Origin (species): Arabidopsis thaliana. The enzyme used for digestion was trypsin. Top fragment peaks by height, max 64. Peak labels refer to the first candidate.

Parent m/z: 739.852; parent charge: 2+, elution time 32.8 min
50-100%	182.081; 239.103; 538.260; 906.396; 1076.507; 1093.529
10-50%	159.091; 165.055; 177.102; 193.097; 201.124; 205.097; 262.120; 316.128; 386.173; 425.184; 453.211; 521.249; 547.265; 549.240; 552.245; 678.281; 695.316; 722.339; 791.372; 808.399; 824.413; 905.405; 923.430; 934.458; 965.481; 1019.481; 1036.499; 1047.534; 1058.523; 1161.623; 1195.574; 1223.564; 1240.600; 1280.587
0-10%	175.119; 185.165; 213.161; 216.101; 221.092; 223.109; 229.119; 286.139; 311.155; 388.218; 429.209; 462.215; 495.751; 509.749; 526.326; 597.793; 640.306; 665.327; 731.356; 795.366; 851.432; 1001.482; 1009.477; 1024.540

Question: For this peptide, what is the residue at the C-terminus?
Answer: Tyrosine, i.e. Y.

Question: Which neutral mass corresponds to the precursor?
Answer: The calculation (m/z − 1.00728) × 2 returns 1477.689 Da.

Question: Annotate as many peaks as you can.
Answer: 177.102 int(GF-CO); 182.081 y(1); 201.124 int(LD-CO); 205.097 int(GF); 221.092 y(2)-H2O; 229.119 int(LD); 239.103 y(2); 262.120 int(GFG); 286.139 int(DLG); 386.173 y(3); 425.184 y(4)-H2O; 429.209 b(5); 453.211 b(9)-H2O++; 462.215 b(9)++; 509.749 b(10)-H2O++; 538.260 b(11)-H2O++; 547.265 b(11)++; 549.240 b(6)-NH3; 640.306 b(13)-H2O++; 678.281 b(7)-NH3; 695.316 b(7); 791.372 b(8)-NH3; 808.399 b(8); 905.405 b(9)-H2O; 906.396 b(9)-NH3; 923.430 b(9); 1019.481 b(10)-NH3; 1036.499 b(10); 1076.507 b(11)-NH3; 1093.529 b(11); 1223.564 b(12)-NH3; 1240.600 b(12); 1280.587 b(13)-NH3

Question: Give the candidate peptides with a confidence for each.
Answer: QGSVGHELDLGFGY [99%]